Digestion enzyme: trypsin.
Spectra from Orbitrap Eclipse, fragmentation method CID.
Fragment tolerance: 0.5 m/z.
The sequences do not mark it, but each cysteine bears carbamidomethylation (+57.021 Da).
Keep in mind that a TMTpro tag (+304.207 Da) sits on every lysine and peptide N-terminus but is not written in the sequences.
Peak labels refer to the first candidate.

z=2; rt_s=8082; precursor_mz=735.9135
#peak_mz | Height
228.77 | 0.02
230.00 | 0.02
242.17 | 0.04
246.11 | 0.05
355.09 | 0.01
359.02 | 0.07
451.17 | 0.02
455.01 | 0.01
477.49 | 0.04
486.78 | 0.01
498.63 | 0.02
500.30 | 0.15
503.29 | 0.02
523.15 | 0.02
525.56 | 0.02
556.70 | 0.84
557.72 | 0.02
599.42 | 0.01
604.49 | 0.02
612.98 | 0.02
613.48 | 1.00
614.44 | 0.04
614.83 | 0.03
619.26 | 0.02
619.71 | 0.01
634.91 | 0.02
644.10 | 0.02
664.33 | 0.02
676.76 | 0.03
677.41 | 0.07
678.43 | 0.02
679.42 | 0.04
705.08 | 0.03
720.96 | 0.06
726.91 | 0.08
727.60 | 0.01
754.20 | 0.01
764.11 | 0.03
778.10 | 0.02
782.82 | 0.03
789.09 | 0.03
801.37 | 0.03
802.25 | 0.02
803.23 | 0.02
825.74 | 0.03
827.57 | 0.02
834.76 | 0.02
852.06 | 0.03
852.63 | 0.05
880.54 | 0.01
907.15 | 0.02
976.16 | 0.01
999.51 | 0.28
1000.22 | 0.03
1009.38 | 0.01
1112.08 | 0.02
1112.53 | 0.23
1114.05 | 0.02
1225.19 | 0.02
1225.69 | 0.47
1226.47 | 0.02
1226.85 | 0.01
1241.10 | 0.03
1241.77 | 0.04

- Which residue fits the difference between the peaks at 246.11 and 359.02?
  Subtraction gives 112.91, which matches the residue mass of leucine or isoleucine (L/I) (113.08).

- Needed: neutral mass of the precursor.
  1469.812 Da [(m/z − 1.00728) × 2].

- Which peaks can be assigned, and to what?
  246.11 [y2], 359.02 [y3], 619.26 [y5], 726.91 [p-H2O^2], 999.51 [b6], 1112.53 [b7], 1225.69 [b8]

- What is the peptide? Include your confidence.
  TAPDYFLLQV
Confidence in the match: high, 99%

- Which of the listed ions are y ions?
  y2, y3 and y5.